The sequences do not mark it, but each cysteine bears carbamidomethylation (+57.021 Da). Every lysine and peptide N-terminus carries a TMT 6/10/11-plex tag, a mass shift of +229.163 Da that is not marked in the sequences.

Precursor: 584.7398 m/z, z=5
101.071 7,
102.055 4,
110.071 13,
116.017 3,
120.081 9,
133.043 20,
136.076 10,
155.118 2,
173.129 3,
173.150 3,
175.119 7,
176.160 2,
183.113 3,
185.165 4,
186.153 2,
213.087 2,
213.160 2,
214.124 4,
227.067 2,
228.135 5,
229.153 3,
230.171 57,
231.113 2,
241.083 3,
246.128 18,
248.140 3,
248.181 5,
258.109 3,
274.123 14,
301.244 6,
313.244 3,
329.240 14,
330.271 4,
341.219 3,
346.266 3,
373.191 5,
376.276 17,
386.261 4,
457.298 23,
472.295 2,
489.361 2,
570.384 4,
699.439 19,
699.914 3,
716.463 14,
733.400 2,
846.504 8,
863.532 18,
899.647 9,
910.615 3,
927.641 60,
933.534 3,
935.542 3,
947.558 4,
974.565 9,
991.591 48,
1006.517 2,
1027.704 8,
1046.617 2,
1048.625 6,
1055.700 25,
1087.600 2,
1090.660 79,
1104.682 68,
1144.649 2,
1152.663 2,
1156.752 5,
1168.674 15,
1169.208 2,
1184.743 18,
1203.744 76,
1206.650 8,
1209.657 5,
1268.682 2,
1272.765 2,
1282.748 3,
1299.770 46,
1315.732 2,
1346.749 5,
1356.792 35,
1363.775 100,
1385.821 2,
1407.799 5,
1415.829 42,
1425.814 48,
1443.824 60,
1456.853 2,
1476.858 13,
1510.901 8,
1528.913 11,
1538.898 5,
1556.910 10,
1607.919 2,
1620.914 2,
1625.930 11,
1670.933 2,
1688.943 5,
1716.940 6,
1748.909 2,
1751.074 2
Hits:
1) VQLKQEDGSLCLVQFPSRK, 99%
Modifications: only the fixed ones
Precursor error: +0.2 ppm
Cleavages seen: 16 of 18
Protein's organism: Homo sapiens
Measured neutral mass: 2918.663 Da
Order taken from the database: P16-R18
Marked peaks: 376.276 y1 | 716.463 y4 | 863.532 y5 | 991.591 y6 | 1090.660 y7 | 1203.744 y8 | 1363.775 y9 | 1476.858 y10 | 1620.914 y12 | 329.240 b1 | 457.298 b2 | 570.384 b3 | 927.641 b4 | 1055.700 b5 | 1184.743 b6 | 1299.770 b7 | 1356.792 b8 | 1443.824 b9 | 1556.910 b10 | 1716.940 b11 | 699.439 y4-NH3 | 846.504 y5-NH3 | 974.565 y6-NH3 | 1346.749 y9-NH3 | 910.615 b4-NH3 | 1282.748 b7-NH3 | 1425.814 b9-H2O | 1538.898 b10-H2O | 301.244 a1 | 899.647 a4 | 1027.704 a5 | 1156.752 a6 | 1415.829 a9 | 1528.913 a10 | 1688.943 a11 | 185.165 LV-CO internal | 213.160 LV internal | 228.135 VQ internal | 246.128 LC-CO internal | 258.109 QE internal | 274.123 LC internal | 341.219 LVQ internal | 373.191 CLV internal | 101.071 imm(Q) | 102.055 imm(E) | 120.081 imm(F) | 133.043 imm(C(cam)) | 230.171 tag ion

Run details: The analysed material came from Homo sapiens. Experimental condition: strain: iPSC line with NKX2-1 GFP and SFTPC tdTomato reporters; material: iPSC-derived alveolar epithelial type 2 cells; genotype: doxycycline-inducible KRAS G12D in AAVS1; extract: whole proteome; tmt mix: doxycycline vs vehicle. Enzyme used for proteolysis: trypsin. Recorded on Q Exactive HF-X. Multiply charged fragments may be listed at their singly charged m/z, since the data were charge-deconvoluted.